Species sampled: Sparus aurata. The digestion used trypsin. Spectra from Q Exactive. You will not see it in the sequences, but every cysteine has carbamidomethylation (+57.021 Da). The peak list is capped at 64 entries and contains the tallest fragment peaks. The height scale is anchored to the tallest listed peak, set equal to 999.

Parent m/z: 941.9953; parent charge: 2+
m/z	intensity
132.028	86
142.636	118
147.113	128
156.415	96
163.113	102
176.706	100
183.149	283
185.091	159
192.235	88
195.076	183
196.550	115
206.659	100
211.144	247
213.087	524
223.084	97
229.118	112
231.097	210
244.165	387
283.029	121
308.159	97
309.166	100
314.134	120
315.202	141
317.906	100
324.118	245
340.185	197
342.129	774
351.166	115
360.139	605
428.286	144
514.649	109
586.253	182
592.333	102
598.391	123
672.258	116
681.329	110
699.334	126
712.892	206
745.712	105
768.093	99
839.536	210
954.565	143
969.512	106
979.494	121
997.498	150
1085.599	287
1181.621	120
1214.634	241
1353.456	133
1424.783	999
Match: ETEVPLEMDIQGLLAPK 99%
Cleavages seen: 12 of 16
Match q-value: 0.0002
Protein's organism: Sparus aurata
Neutral mass: 1881.976 Da
Stretches of unproven order: E1-T2, P5-L6, I10-Q11, G12-L13
Identified fragments: 147.11 y1, 244.17 y2, 315.20 y3, 428.29 y4, 598.39 y6, 839.54 y8, 954.57 y9, 1085.60 y10, 1214.63 y11, 1424.78 y13, 712.89 y13^2+, 231.10 b2, 360.14 b3, 213.09 b2-H2O, 342.13 b3-H2O, 183.15 internal-PL-CO, 211.14 internal-PL, 229.12 internal-EV, 340.19 internal-PLE, 586.25 internal-PLEMD, 699.33 internal-PLEMDI